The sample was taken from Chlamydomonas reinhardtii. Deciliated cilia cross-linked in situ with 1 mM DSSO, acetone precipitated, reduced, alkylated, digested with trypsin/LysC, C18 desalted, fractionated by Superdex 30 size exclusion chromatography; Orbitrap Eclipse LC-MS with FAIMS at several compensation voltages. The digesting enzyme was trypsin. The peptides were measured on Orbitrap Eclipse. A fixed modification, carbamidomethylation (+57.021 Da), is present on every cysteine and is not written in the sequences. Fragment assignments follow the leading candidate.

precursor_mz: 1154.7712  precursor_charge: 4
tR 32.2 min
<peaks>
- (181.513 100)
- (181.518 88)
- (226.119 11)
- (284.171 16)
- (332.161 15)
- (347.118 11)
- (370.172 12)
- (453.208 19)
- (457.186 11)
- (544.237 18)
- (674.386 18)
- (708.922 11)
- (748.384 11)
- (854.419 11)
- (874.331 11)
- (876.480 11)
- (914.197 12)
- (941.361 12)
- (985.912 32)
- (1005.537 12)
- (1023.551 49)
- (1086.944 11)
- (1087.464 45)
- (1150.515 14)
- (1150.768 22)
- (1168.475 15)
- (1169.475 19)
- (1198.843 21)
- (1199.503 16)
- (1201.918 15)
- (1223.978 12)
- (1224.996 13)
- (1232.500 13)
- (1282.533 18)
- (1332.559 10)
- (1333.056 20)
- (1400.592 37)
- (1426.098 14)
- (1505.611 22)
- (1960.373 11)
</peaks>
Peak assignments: y2 at 284.17; y9 at 1087.46; y9^2 at 544.24; y12 at 1400.59; y17^2 at 985.91; y19^2 at 1086.94; y20^2 at 1168.48; y21^2 at 1232.50; y23^2 at 1332.56; y25^2 at 1505.61; b6 at 674.39; b8 at 876.48; b9 at 1023.55; y21-NH3^2 at 1223.98; b3-H2O at 332.16; b9-H2O at 1005.54; prec-NH3^4 at 1150.52; internal-PQ at 226.12; internal-CW at 347.12; internal-PGTN at 370.17; internal-PQCA at 457.19; prec-NH3^4+i at 1150.77; y23^2+i at 1333.06
Proposed sequence: YSVKPVTTFPGTNTICWTVQYSDPQCANPSEPCCSADLHK - probable, 90%
Molecular formula: C199H299N53O66S4
Intensity explained: 52%
Bonds covered: 12 of 39
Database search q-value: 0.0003
Precursor neutral mass: 4615.056 Da
Order not fixed by the main ion series: Y1-V6, P10-I15, C16-W17, T18-V19, S22-D23, P24-N28, P29-E31, P32-L38, H39-K40